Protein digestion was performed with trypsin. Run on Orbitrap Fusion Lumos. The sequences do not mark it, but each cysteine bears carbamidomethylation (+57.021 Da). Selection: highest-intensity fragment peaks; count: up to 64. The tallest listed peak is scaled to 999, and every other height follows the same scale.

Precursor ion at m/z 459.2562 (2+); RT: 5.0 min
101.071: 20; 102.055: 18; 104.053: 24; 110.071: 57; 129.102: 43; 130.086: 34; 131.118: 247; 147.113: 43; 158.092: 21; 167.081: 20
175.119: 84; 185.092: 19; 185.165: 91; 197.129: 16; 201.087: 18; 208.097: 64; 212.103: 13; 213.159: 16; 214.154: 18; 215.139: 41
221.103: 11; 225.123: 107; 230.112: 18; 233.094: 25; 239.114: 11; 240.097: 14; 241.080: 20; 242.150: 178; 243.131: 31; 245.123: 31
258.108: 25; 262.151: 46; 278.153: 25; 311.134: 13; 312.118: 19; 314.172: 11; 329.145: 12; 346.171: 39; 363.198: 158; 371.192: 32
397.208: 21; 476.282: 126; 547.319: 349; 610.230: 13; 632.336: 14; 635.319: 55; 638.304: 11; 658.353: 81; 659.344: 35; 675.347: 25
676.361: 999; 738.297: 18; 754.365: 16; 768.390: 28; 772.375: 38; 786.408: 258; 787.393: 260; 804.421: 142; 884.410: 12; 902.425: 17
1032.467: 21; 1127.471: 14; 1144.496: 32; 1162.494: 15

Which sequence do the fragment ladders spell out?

The 2+ precursor ion, m/z 459.2562, has neutral mass 916.498 Da.

Beginning at water plus a proton (19.018), read the y ions from the C-terminus:
y1 175.119: +156.101 = R
y2 262.151: +87.032 = S
y3 363.198: +101.047 = T
y4 476.282: +113.084 = L/I
y5 547.319: +71.037 = A
y6 676.361: +129.042 = E
y7 804.421: +128.060 = Q
Intact peptide (MH+) less the final y ion: 113.08 = L/I

The b-ion series, read from the N-terminus, with a start of 1.007 (one proton):
b2 242.150: +241.143 = possibly L/I + Q (order not shown)
b3 371.192: +129.042 = E

The spectrum is assigned to LQEALTSR, calculated mass 916.498 Da. The masses do not tell L from I, so that choice is not read from the ladders.

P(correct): 0.99
Assigned peaks:
immonium Q 101.07
immonium E 102.06
y1-NH3+ 158.09
y1+ 175.12
int. LT-H2O 197.13
int. EA 201.09
a2+ 214.15
int. LT 215.14
b2-NH3+ 225.12
int. QE-CO 230.11
int. QE-H2O 240.10
b2+ 242.15
y2-NH3+ 245.12
int. QE 258.11
y2+ 262.15
int. QEA-H2O 311.13
int. EAL 314.17
int. QEA 329.15
y3-NH3+ 346.17
y3+ 363.20
b3+ 371.19
y4+ 476.28
y5+ 547.32
y6-H2O+ 658.35
y6+ 676.36
y7-H2O+ 786.41
y7-NH3+ 787.39
y7+ 804.42